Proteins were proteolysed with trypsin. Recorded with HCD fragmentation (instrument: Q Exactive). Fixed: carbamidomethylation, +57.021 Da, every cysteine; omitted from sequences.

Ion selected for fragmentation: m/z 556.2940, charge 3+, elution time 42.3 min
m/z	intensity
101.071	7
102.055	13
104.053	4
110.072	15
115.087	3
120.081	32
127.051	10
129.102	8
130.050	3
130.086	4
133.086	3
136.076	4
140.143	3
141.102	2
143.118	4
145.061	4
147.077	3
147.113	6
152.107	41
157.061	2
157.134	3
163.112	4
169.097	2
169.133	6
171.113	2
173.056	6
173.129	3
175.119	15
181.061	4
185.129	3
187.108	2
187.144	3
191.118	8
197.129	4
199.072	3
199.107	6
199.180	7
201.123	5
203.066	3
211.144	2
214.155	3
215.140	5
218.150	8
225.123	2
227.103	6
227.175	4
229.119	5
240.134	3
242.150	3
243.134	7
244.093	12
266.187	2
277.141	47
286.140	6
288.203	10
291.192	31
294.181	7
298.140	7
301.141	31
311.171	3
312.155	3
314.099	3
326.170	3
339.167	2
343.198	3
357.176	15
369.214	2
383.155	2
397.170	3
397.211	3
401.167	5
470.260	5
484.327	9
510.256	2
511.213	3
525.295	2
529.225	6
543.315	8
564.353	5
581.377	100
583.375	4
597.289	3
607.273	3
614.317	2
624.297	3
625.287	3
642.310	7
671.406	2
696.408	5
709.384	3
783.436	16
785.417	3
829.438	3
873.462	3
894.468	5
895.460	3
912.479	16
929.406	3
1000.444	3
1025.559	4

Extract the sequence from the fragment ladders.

The precursor is at m/z 556.2940, its charge is 3+, and its neutral mass is 1665.860 Da.

The y-ion series, read from the C-terminus, with a start of 19.018 (water plus a proton):
y1 175.119: +156.101 = R
y2 288.203: +113.084 = L/I
y? 484.327: +196.124 = a gap that could be P + V
y? 581.377: +97.050 = P
y? 696.408: +115.031 = D
y? 783.436: +87.028 = S
y? 912.479: +129.043 = E
y? 1025.559: +113.080 = L/I
Interval from the last y ion to the full peptide (MH+): 641.31 = unidentified residues

Here is the b series, read from the N-terminus and starting from a proton (1.007):
b2 173.056: +172.049 = a gap that could be D + G
b3 286.140: +113.084 = L/I
b4 401.167: +115.027 = D
b5 529.225: +128.058 = Q
b6 642.310: +113.085 = L/I

These steps get as far as [gap 172.049]LDQLLESDP[gap 196.124]LR, leaving the gaps open. I and L are not distinguished.

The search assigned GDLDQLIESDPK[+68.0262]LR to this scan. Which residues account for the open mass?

172.049: GD, 172.048 by calculation
196.124: K[+68.0262], 196.121 by calculation
Peptide mass: 1665.857 Da (calculated).

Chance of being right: 99%
Labelled peaks: 101.071 imm(Q), 102.055 imm(E), 145.061 a2, 173.056 b2, 175.119 y1, 286.140 b3, 288.203 y2, 291.192 y4^2, 357.176 internal LDQ, 383.155 b4-H2O, 401.167 b4, 470.260 internal LDQL, 484.327 y3, 511.213 b5-H2O, 529.225 b5, 564.353 y4-NH3, 581.377 y4, 614.317 a6, 624.297 b6-H2O, 625.287 b6-NH3, 642.310 b6, 696.408 y5, 783.436 y6, 894.468 y7-H2O, 895.460 y7-NH3, 912.479 y7, 1025.559 y8